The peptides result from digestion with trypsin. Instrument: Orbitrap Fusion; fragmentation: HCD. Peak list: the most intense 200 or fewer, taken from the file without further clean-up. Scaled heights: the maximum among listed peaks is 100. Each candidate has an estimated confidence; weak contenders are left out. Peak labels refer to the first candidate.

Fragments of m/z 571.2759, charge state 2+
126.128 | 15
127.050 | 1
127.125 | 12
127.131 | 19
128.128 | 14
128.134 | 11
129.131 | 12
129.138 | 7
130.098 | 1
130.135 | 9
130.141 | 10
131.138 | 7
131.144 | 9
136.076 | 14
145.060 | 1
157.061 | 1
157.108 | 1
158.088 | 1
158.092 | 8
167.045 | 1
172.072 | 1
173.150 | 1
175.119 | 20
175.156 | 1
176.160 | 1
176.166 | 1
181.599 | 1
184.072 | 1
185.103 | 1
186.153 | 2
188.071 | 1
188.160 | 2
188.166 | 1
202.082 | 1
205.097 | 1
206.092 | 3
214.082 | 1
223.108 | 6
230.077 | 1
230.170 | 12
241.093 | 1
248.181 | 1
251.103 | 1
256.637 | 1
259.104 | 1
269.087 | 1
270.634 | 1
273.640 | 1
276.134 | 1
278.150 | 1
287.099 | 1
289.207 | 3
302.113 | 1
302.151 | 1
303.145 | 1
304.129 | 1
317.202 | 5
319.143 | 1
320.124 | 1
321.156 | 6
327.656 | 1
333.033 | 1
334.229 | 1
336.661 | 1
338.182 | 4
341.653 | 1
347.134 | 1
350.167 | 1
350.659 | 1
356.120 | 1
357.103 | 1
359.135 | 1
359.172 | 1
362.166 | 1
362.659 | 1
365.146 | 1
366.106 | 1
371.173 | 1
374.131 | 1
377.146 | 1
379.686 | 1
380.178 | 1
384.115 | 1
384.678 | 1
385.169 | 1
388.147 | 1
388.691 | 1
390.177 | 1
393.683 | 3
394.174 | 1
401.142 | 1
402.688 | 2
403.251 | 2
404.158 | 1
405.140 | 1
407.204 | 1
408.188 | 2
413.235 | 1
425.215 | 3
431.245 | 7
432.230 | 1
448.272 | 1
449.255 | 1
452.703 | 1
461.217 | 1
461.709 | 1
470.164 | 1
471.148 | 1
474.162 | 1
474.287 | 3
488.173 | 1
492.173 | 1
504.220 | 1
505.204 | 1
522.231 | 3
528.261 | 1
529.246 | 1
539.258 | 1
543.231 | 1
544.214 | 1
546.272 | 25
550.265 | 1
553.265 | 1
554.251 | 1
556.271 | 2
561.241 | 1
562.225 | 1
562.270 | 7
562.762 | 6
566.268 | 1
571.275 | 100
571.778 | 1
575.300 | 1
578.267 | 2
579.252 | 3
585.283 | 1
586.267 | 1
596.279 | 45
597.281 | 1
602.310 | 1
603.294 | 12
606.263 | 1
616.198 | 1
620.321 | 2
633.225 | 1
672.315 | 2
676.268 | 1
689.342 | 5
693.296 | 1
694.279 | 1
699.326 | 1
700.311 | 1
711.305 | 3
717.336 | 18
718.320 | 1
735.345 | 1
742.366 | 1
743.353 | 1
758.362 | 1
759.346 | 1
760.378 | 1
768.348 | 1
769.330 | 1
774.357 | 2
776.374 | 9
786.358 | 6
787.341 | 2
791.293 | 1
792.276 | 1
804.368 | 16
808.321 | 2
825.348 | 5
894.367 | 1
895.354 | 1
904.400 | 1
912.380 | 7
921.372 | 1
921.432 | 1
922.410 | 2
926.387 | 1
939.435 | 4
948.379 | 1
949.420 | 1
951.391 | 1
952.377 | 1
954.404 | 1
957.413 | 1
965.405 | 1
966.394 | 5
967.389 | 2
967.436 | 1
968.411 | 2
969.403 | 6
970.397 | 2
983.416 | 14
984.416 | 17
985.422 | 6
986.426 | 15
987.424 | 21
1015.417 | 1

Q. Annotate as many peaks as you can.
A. [(126.128, "reporter"), (127.125, "reporter"), (127.131, "reporter"), (128.128, "reporter"), (128.134, "reporter"), (129.131, "reporter"), (129.138, "reporter"), (130.135, "reporter"), (130.141, "reporter"), (131.138, "reporter"), (131.144, "reporter"), (136.076, "imm(Y)"), (157.108, "y1-18"), (158.092, "y1-17"), (172.072, "int. GN"), (175.119, "y1"), (184.072, "int. NS-18"), (202.082, "int. NS"), (223.108, "int. SY-28"), (230.077, "int. ND"), (230.170, "whole tag"), (241.093, "int. GNS-18"), (251.103, "int. SY"), (259.104, "int. GNS"), (287.099, "int. NDG"), (289.207, "a1"), (317.202, "b1"), (321.156, "y2-17"), (338.182, "y2"), (347.134, "int. NSY-18"), (365.146, "int. NSY"), (374.131, "int. DGNS"), (401.142, "int. NDGN"), (403.251, "a2"), (407.204, "y3-18"), (408.188, "y3-17"), (413.235, "b2-18"), (425.215, "y3"), (431.245, "b2"), (522.231, "y4-17"), (528.261, "b3-18"), (529.246, "b3-17"), (539.258, "y4"), (546.272, "b3"), (562.270, "precursor-18^2"), (562.762, "precursor-17^2"), (571.275, "precursor^2"), (571.778, "precursor^2 iso1"), (575.300, "a4"), (578.267, "y5-18"), (579.252, "y5-17"), (585.283, "b4-18"), (586.267, "b4-17"), (596.279, "y5"), (597.281, "y5 iso1"), (603.294, "b4"), (689.342, "a5"), (693.296, "y6-18"), (694.279, "y6-17"), (699.326, "b5-18"), (700.311, "b5-17"), (711.305, "y6"), (717.336, "b5"), (776.374, "a6"), (786.358, "b6-18"), (787.341, "b6-17"), (804.368, "b6"), (808.321, "y7-17"), (825.348, "y7"), (939.435, "a7"), (949.420, "b7-18"), (967.436, "b7")]

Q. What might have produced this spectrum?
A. [TMT6plex]-SNDGNSYR
ID confidence: 0.99